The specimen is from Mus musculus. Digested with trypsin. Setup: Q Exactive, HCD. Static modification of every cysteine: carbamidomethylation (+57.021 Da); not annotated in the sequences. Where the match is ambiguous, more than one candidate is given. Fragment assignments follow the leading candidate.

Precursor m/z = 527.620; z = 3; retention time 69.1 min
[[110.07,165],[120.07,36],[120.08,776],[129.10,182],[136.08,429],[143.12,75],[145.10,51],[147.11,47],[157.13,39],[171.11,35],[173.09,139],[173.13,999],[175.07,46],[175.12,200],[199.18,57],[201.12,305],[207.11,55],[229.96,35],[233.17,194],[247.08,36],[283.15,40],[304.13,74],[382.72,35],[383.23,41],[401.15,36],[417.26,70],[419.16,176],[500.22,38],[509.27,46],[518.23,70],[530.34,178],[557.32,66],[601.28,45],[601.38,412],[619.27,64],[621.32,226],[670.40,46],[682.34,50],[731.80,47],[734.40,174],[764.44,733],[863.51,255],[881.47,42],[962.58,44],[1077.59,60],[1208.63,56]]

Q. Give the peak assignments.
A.
136.08 → Imm-Y
145.10 → internal-TA-CO
173.09 → internal-TA
173.13 → a2
175.12 → y1
201.12 → b2
247.08 → internal-MD
304.13 → internal-TAM
382.72 → y5++
417.26 → y2
419.16 → internal-TAMD
530.34 → y3
601.38 → y4
619.27 → b6
764.44 → y5
863.51 → y6
962.58 → y7
1077.59 → y8
1208.63 → y9

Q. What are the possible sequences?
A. TVTAMDVVYALK[GG]R 0.99